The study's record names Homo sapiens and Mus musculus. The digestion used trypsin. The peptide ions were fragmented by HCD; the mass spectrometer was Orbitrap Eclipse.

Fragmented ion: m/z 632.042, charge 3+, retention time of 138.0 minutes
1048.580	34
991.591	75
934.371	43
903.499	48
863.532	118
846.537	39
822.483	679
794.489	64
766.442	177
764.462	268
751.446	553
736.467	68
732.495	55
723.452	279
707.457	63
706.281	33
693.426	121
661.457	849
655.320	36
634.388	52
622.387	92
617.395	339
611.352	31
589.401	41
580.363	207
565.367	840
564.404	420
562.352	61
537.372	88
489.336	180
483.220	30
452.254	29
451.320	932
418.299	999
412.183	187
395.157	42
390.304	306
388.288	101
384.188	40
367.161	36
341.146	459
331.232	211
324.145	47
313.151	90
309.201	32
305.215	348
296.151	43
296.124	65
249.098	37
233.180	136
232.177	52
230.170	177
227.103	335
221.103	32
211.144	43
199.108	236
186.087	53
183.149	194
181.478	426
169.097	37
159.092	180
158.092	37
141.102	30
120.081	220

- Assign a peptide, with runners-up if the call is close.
  [+304.2071]-IFWAPENAPLK[+304.2071]
Estimated confidence: near certain

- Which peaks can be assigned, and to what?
  b1+	418.299
y1+	451.320
y3+	661.457
b2+	565.367
b4+	822.483
b3+	751.446
int. PEN	341.146
y2+	564.404
intact tag	305.215
int. PE	227.103
a1+	390.304
a3+	723.452
int. PE-CO	199.108
imm. F	120.081
y3++	331.232
int. PL-CO	183.149
int. APEN	412.183
imm. W	159.092
a2+	537.372
a4+	794.489
y4+	732.495
int. NA	186.087
int. PL	211.144
y5+	846.537
int. AP	169.097
int. NA-CO	158.092
b6+	1048.580
int. AP-CO	141.102

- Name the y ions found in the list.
  y1, y2, y3, y4 and y5.